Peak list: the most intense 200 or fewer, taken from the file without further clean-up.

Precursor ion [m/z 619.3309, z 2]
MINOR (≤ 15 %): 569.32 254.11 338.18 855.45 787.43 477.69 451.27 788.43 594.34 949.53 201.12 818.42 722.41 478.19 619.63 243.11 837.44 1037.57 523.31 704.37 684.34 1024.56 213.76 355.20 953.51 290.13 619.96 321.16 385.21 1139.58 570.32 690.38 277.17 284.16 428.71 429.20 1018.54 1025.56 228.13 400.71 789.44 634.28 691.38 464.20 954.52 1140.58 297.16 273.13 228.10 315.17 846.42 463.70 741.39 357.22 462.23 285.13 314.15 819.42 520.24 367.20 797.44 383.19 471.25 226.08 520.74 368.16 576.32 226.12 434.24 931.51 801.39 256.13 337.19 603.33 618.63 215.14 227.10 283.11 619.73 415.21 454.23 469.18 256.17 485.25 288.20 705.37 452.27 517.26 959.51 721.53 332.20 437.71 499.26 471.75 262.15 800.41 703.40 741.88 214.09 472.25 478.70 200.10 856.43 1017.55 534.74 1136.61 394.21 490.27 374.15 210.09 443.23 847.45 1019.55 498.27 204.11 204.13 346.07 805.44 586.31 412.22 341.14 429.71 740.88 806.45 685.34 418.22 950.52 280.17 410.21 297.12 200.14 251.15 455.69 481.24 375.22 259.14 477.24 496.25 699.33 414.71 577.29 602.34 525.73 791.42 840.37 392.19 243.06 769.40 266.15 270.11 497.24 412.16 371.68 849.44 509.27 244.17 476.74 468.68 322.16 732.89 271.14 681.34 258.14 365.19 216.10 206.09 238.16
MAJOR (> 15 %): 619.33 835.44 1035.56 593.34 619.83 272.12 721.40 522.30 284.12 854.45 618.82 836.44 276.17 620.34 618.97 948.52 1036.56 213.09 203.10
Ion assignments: 203.10 = b2, 243.11 = int NQ, 271.14 = int QAA, 272.12 = b3-H2O, 290.13 = b3, 321.16 = y2-NH3, 322.16 = y2-NH3 isotope, 338.18 = y2, 385.21 = b4-H2O, 418.22 = y7^2+, 434.24 = y3-NH3, 451.27 = y3, 452.27 = y3 isotope, 499.26 = b5-H2O, 509.27 = y9-H2O^2+, 517.26 = b5, 522.30 = y4, 576.32 = y5-NH3, 593.34 = y5, 594.34 = y5 isotope, 619.33 = parent^2+, 619.83 = parent^2+ isotope, 699.33 = b7-NH3, 704.37 = y6-NH3, 705.37 = y6-NH3 isotope, 721.40 = y6, 722.41 = y6 isotope, 818.42 = y7-NH3, 819.42 = y7-NH3 isotope, 835.44 = y7, 836.44 = y7 isotope, 837.44 = y7 2nd isotope, 931.51 = y8-NH3, 948.52 = y8, 949.53 = y8 isotope, 1017.55 = y9-H2O, 1018.54 = y9-NH3, 1019.55 = y9-NH3 isotope, 1035.56 = y9, 1036.56 = y9 isotope, 1037.57 = y9 2nd isotope, 1136.61 = y10
Likeliest peptide: TTSLNQAALYR
Confidence: confident
Mods: none
Formula: C53H88N16O18
Calculated mass: 1236.6463 Da
Share of listed intensity explained: 52%
Bond coverage: 9 of 10
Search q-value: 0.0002
Protein: Peroxisomal multifunctional enzyme type 2 (Hsd17b4, P97852)
Species: Rattus norvegicus
Specificity: one end was not made by the enzyme
Stretches of unproven order: Y10-R11

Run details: Material from Rattus norvegicus was analysed. The study compares the hepatotoxicity of 3-n-butylphthalide and its major metabolites in primary human and rat hepatocytes, and maps covalent protein adducts formed by the reactive metabolite 3-OH-NBP. It also tests whether glutathione or N-acetylcysteine reduces these adducts. The single deposited run appears to be a control sample from rat hepatocytes. enzyme=trypsin. The instrument was Q Exactive HF-X.